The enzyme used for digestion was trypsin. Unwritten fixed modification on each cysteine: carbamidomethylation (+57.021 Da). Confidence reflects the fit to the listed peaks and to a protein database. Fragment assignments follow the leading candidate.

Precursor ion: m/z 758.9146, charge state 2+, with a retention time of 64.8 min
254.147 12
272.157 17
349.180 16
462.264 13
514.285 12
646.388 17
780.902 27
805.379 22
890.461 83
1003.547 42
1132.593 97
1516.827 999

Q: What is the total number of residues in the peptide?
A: It has 14 residues.

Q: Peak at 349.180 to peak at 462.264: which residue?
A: The gap equals 113.084 and corresponds to leucine or isoleucine (L/I), which has a residue mass of 113.084.

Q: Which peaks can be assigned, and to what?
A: 349.180 [y3+], 462.264 [y4+], 646.388 [y6+], 890.461 [y8+], 1003.547 [y9+], 1132.593 [y10+], 272.157 [b3+], 514.285 [b5+], 254.147 [b3-H2O+], 1516.827 [parent+]

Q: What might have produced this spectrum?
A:
#1 LGTIEIEDALISSR | confident

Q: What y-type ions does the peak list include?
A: y3, y4, y6, y8, y9 and y10.

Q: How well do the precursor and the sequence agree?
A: That is an error of +0.1 ppm, since the calculated m/z is 758.9145.

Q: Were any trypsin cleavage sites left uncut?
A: Zero.

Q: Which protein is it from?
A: Acetate--CoA ligase (CSP5_1989, A0A1N5WVT5), residues 524 to 537; number of other genes with the same peptide: 1.